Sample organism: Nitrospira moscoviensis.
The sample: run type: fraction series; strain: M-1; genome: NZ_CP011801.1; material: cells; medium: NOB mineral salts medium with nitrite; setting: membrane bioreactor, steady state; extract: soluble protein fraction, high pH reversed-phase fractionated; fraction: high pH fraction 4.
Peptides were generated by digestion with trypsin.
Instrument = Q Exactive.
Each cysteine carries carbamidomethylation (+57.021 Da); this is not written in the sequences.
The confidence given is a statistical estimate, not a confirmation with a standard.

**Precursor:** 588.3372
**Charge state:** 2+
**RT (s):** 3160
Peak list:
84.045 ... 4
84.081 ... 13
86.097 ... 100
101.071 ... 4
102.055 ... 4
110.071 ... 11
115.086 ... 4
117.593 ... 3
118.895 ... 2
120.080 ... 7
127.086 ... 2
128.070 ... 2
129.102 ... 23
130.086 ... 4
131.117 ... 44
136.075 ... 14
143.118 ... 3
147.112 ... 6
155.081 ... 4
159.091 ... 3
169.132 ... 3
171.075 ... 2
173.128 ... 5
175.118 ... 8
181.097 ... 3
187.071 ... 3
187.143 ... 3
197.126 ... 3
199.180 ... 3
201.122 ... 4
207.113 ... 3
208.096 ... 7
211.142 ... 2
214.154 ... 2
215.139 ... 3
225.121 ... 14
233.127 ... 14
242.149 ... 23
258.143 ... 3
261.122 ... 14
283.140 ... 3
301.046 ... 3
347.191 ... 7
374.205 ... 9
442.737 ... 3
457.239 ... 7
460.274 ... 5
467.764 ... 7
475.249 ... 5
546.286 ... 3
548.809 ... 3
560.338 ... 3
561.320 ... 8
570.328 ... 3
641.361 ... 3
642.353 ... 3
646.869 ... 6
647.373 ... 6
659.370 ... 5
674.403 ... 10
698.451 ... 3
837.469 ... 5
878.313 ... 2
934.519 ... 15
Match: LQPYLTLAEK [near certain]
Modifications: none
Share of listed intensity explained: 64%
Backbone bonds with an ion: 7 of 9
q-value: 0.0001
Organism: Nitrospira moscoviensis
Neutral mass: 1174.660 Da
Order taken from the database: L1-Q2, A8-E9
Matched peaks: 147.112 y1, 347.191 y3, 460.274 y4, 561.320 y5, 674.403 y6, 837.469 y7, 934.519 y8, 467.764 y8 2+, 242.149 b2, 129.102 y1-H2O, 130.086 y1-NH3, 258.143 y2-H2O, 225.121 b2-NH3, 214.154 a2, 187.143 int(LT-CO), 197.126 int(LT-H2O), 215.139 int(LT), 233.127 int(PY-CO), 261.122 int(PY), 374.205 int(PYL), 475.249 int(PYLT), 659.370 int(PYLTLA), 84.045 imm(E-H2O), 84.081 imm(K-NH3), 86.097 imm(L/I), 101.071 imm(Q), 102.055 imm(E), 136.075 imm(Y)